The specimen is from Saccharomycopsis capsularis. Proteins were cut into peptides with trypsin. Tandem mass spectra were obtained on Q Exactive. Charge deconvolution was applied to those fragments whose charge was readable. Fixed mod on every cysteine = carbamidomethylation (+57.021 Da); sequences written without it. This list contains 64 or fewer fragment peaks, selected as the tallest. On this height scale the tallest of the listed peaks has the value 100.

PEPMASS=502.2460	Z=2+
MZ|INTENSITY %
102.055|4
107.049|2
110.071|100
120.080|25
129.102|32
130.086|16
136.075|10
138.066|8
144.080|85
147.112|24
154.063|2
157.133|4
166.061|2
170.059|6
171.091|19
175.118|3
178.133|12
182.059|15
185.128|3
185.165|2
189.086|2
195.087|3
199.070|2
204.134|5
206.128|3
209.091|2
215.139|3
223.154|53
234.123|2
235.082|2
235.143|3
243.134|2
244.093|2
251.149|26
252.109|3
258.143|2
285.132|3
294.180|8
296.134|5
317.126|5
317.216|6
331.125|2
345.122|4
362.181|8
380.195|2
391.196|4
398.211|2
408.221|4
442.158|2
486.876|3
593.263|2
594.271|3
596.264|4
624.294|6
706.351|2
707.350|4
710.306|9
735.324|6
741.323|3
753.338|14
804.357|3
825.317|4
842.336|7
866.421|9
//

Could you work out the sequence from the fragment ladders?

Precursor m/z 502.2460 at 2+ works out to 1002.477 Da neutral mass.

Reading from the C-terminal end, the y series starts at water plus a proton (19.018):
y1 147.112: +128.094 = K
y2 294.180: +147.068 = F
y(n) 624.294: +330.114 = residues left unassigned
y(n) 753.338: +129.044 = E
y(n) 866.421: +113.083 = L/I
From the last y ion to the whole peptide (MH+): 137.06 = H

b series, N-terminal residue first, counted from a proton (1.007):
b2 251.149: +250.142 = a gap that fits H + L/I (order open)
b3 380.195: +129.046 = E
b(n) 710.306: +330.111 = residues left unassigned
From the last b ion to the whole peptide (MH+, less water): 275.17 = a gap that fits F + K (order open)

Reading, N- to C-terminus: HLE[330.111 Da]FK (unresolved stretches are given as masses). L = Leu or Ile.

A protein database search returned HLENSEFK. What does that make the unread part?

Gap 330.111 -> NSE (330.118)
Peptide mass: 1002.477 Da (calculated).

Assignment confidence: 0.98
Explained peaks: {"147.112": "y1", "294.180": "y2", "624.294": "y5", "753.338": "y6", "866.421": "y7", "251.149": "b2", "380.195": "b3", "710.306": "b6", "129.102": "y1-H2O", "130.086": "y1-NH3", "735.324": "y6-H2O", "362.181": "b3-H2O", "223.154": "a2", "215.139": "LE-CO internal", "243.134": "LE internal", "244.093": "EN internal", "331.125": "ENS internal", "102.055": "imm. E", "110.071": "imm. H", "120.080": "imm. F"}